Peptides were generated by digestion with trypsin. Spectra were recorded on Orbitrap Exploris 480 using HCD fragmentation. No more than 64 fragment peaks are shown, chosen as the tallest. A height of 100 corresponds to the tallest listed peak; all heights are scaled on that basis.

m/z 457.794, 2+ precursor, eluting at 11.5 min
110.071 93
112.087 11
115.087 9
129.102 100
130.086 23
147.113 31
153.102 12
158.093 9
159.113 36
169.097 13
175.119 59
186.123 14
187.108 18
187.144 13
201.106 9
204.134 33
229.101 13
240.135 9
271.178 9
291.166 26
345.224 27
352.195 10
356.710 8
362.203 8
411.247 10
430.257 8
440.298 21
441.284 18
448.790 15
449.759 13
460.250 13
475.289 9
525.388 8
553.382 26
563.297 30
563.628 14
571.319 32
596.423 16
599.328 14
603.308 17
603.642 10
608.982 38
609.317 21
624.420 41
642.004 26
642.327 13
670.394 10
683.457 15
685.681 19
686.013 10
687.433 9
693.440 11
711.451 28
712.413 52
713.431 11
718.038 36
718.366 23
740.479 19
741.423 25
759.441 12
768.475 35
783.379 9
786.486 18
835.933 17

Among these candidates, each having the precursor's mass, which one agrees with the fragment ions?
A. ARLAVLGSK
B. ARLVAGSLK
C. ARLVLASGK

Answer: C
Number of matched b and y ions: 5 for A, 5 for B and 10 for C.

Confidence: firm
Explained peaks: 112.087 -> immonium R-NH3, 129.102 -> y1-H2O, 130.086 -> y1-NH3, 147.113 -> y1, 186.123 -> y2-H2O, 187.108 -> y2-NH3, 204.134 -> y2, 291.166 -> y3, 362.203 -> y4, 440.298 -> b4, 448.790 -> parent-H2O 2+, 475.289 -> y5, 525.388 -> a5, 553.382 -> b5, 596.423 -> a6, 624.420 -> b6, 683.457 -> a7, 693.440 -> b7-H2O, 711.451 -> b7, 740.479 -> a8, 768.475 -> b8